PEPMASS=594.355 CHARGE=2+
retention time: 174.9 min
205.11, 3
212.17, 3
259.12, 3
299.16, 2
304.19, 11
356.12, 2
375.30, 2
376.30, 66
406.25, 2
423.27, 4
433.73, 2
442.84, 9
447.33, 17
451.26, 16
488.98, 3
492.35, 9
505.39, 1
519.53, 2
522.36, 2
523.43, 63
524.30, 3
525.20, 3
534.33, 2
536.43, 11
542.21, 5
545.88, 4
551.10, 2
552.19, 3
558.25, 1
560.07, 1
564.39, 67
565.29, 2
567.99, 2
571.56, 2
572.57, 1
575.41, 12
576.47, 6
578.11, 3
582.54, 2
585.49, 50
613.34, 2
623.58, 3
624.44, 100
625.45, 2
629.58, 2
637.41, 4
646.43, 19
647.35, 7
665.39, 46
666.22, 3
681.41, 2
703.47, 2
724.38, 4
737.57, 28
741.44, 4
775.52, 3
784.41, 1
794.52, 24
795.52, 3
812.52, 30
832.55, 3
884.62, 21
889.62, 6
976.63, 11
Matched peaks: 376.30 = y1+, 523.43 = y2+, 624.44 = y3+, 737.57 = y4+, 884.62 = y5+, 442.84 = y5++, 492.35 = y6++, 205.11 = b2+, 304.19 = b3+, 451.26 = b4+, 564.39 = b5+, 665.39 = b6+, 812.52 = b7+, 794.52 = b7-H2O+, 423.27 = a4+, 536.43 = a5+, 637.41 = a6+, 585.49 = precursor-H2O++, 524.30 = y2+ isotope, 565.29 = b5+ isotope, 625.45 = y3+ isotope, 666.22 = b6+ isotope, 795.52 = b7-H2O+ isotope
Best match: GFVFITFK[+229.1629] - 99%
PTMs: a TMT 6/10/11-plex tag on K8 | Source protein: Heterogeneous nuclear ribonucleoprotein A/B (HNRNPAB, Q99729) | Protein positions: 196-203 | Organism: Homo sapiens | Stretches of unproven order: G1-F2

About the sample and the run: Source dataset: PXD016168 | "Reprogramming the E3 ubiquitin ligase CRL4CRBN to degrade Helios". Material from Homo sapiens was analysed. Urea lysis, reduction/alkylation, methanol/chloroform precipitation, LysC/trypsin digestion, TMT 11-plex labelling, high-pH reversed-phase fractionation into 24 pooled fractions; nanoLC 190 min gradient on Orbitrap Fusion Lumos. Recorded for this sample: run type: fraction series; strain: Jurkat; material: cells; health: T-cell acute lymphoblastic leukemia cell line; time: 4 hours; tmt channels: vehicle (DMSO) x3, ALV1 1 µM, ALV2 1 µM; fraction: 11. The proteins had been digested by trypsin. For these measurements the instrument was Orbitrap Fusion Lumos and fragmentation was done by CID. Fragment tolerance: 0.5 m/z.